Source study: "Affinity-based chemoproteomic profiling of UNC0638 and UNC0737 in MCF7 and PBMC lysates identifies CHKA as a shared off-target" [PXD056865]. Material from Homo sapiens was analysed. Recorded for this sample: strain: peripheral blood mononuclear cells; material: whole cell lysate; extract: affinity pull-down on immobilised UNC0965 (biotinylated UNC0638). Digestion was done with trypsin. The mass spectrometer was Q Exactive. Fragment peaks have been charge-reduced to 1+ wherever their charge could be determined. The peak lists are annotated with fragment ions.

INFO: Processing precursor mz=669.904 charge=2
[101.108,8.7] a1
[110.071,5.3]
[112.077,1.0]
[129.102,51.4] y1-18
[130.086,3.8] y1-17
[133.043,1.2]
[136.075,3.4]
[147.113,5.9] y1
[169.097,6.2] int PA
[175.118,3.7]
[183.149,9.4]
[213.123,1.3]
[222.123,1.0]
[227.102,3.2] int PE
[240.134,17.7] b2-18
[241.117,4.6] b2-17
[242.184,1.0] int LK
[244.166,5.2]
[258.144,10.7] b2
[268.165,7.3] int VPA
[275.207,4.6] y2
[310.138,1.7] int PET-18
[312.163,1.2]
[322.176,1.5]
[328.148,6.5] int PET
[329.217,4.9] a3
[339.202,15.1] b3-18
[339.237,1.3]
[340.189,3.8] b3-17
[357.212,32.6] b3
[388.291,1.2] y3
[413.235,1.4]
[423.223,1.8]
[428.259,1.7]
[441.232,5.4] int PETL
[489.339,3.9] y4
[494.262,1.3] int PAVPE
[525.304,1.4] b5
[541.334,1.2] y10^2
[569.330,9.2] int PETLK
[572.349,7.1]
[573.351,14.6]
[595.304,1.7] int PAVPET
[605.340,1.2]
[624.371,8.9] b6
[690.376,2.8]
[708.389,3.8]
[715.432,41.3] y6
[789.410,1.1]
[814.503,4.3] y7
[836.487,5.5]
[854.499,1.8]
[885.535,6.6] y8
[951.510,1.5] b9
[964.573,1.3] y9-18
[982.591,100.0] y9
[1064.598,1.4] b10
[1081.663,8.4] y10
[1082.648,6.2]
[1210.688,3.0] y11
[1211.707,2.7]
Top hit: KEVPAVPETLKK
Certainty: 99%
Explained intensity: 82%
Protein match: Large ribosomal subunit protein uL30 (RPL7, P18124)
Protein's organism: Homo sapiens
Neutral mass: 1337.793 Da
Stretches of unproven order: P7-E8